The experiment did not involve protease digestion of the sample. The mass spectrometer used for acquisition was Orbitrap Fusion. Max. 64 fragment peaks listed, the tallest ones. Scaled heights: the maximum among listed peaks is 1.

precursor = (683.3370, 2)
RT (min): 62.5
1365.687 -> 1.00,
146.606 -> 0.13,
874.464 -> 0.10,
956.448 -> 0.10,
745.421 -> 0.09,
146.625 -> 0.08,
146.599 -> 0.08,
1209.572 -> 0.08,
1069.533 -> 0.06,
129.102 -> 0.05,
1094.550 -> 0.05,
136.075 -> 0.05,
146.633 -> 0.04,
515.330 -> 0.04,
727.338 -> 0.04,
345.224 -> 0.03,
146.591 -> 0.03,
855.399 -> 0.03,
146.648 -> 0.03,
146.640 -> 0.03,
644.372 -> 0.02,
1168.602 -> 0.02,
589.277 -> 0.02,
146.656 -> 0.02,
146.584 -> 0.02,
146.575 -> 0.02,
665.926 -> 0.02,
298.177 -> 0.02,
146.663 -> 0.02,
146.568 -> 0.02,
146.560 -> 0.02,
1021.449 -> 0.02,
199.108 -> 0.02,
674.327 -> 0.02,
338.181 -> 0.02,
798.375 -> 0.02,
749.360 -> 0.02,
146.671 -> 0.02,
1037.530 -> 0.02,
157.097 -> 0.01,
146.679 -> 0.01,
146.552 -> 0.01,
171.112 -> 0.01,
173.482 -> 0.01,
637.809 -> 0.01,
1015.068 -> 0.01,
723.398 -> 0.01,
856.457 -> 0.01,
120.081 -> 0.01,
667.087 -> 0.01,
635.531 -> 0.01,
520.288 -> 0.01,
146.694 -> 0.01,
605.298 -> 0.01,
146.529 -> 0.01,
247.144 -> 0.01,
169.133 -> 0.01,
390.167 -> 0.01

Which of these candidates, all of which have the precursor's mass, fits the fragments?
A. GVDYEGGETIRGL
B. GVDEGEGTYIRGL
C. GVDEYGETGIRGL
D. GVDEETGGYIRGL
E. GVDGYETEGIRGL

The answer is E. Count of matched b and y ions: 8 for A, 7 for B, 9 for C, 7 for D and 11 for E.

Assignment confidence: confident, 99%
Annotated peaks: 129.102: a2, 136.075: Imm-Y, 157.097: b2, 171.112: y2-H2O, 345.224: y3, 515.330: y5, 589.277: b11++, 644.372: y6, 674.327: prec-H2O++, 745.421: y7, 856.457: y8-H2O, 874.464: y8, 1021.449: b10, 1037.530: y9, 1094.550: y10, 1209.572: y11